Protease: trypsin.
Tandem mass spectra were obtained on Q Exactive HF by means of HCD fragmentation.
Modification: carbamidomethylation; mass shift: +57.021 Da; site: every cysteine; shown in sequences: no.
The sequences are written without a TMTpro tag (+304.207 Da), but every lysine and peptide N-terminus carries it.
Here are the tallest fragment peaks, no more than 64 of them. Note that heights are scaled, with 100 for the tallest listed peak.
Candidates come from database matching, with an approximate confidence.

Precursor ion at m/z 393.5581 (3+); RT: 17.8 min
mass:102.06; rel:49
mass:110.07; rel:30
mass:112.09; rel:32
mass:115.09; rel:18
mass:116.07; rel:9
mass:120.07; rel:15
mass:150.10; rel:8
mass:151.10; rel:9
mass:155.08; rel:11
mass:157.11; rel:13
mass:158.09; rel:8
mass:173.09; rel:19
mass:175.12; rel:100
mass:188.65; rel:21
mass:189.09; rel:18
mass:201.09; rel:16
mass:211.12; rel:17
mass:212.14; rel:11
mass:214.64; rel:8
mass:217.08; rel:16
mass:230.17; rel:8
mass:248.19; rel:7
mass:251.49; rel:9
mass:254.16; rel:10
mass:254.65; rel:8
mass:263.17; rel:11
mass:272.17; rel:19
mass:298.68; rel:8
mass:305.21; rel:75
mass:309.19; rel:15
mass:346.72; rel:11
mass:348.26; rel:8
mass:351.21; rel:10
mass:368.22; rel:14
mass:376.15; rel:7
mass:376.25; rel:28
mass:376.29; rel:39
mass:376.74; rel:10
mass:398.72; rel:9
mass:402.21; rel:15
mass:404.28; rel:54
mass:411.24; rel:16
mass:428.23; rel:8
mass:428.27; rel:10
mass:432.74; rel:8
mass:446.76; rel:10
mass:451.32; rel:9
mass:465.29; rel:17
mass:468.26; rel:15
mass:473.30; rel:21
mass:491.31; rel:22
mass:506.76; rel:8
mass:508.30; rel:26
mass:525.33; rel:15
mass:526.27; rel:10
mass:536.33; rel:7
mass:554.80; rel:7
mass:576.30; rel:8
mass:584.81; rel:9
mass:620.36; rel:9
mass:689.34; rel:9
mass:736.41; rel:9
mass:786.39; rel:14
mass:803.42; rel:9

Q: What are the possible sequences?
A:
- APYDRPR, probability 95%

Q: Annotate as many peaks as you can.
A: 175.12 (y1+), 305.21 (cleaved tag), 112.09 (imm R-NH3), 376.25 (b1+), 473.30 (b2+), 272.17 (y2+), 411.24 (y3-NH3+), 402.21 (y6++), 786.39 (y6-NH3+), 157.11 (y1-H2O+), 428.27 (y3+), 526.27 (y4-NH3+), 254.16 (y2-H2O+), 689.34 (y5-NH3+), 803.42 (y6+), 214.64 (y3++), 158.09 (y1-NH3+), 348.26 (a1+), 376.15 (internal-PYD)

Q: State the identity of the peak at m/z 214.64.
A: m/z 214.64: y3++, the last 3 residues (RPR), charge 2+.

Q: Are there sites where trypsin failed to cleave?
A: None.

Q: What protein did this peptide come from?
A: Glycine-rich RNA-binding protein RZ1A (RZ1A, Q9LIN3), residues 234 to 240 (not unique: other genes encoding it, 1).